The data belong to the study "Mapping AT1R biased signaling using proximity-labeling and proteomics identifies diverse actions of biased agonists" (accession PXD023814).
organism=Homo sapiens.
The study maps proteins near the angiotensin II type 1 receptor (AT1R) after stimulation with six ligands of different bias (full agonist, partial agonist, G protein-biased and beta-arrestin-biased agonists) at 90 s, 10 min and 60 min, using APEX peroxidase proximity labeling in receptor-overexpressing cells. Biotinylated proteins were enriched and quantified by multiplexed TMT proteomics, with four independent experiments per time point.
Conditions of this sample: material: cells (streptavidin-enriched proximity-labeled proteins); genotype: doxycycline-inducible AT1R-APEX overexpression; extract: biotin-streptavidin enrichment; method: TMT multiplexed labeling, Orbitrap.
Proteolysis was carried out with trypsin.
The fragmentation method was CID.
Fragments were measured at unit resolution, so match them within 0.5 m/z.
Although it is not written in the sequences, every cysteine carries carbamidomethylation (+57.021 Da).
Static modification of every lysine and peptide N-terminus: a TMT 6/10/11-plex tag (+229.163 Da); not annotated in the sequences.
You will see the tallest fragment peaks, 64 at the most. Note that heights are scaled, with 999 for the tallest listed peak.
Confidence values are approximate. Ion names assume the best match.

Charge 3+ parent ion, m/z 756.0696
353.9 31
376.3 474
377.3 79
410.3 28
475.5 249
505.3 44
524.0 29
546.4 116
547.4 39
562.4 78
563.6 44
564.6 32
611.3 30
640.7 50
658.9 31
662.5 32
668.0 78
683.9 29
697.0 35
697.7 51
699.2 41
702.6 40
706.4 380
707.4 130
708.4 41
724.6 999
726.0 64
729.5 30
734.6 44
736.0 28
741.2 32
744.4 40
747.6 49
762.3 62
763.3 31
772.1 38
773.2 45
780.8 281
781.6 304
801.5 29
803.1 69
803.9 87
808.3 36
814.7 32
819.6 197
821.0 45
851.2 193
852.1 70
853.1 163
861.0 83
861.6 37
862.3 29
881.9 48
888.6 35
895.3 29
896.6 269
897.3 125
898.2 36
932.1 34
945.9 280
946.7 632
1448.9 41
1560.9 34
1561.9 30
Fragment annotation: y1 at 376.3; y2 at 475.5; y3 at 546.4; y4 at 706.4; y4^2 at 353.9; y5 at 819.6; y5^2 at 410.3; y7^2 at 524.0; b10^2 at 668.0; b11^2 at 724.6; b12 at 1560.9; b12^2 at 780.8; b13^2 at 861.0; b14^2 at 896.6; b15^2 at 945.9; y1 iso1 at 377.3; y3 iso1 at 547.4; y4 iso1 at 707.4; b12 iso1 at 1561.9
ID: ALFSNPMDDNLICAVK - 99%
Monoisotopic mass: 2265.1903 Da | Explained intensity: 55% | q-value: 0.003 | Protein: Polyadenylate-binding protein-interacting protein 1 (PAIP1, Q9H074) | Species: Homo sapiens | Observed mass: 2265.187 Da | Specificity: one end was not made by the enzyme | Order not fixed by the main ion series: A1-D9